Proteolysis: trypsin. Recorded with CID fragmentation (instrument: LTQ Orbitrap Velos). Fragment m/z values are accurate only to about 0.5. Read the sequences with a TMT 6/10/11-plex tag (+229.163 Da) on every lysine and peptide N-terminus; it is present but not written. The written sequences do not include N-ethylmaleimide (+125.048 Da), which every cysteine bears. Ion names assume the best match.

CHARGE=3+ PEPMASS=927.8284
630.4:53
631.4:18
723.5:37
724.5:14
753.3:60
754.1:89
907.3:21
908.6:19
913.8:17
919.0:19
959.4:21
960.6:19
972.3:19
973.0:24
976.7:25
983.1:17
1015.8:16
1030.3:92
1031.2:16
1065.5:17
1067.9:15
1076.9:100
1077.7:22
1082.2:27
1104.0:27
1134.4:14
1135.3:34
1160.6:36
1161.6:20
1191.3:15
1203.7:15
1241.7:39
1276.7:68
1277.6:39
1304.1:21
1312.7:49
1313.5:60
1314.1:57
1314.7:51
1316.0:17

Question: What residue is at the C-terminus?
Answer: Lysine (K)

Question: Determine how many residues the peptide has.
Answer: Its length is 18 residues.

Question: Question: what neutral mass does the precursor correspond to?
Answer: With 1.00728 as the proton mass, (m/z − 1.00728) × 3 = 2780.463 Da.

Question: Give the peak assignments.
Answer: y4 at 723.5, y12²⁺ at 976.7, y14²⁺ +AE at 1076.9, y15²⁺ +D at 1134.4, b4 at 630.4, b7 +AEE at 959.4, b10 +MAD at 1276.7, b13²⁺ +FYK at 972.3, b14²⁺ +D at 1030.3, b15²⁺ +F at 1104.0, b17²⁺ +LS at 1203.7, b4 isotope at 631.4, y4 isotope at 724.5, b10 isotope at 1277.6

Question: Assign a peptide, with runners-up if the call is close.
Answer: ATLDAEEMADFYKDFLSK (confidence 99%)

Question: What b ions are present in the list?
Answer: b4, b7, b10, b13, b14, b15 and b17.

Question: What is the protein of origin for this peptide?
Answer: Cytochrome c oxidase assembly factor 8 (Coa8, Q9CQW7), residues 133 to 150.

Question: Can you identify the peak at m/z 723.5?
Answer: At m/z 723.5: y4, corresponding to the last 4 residues (FLSK), charge 1+.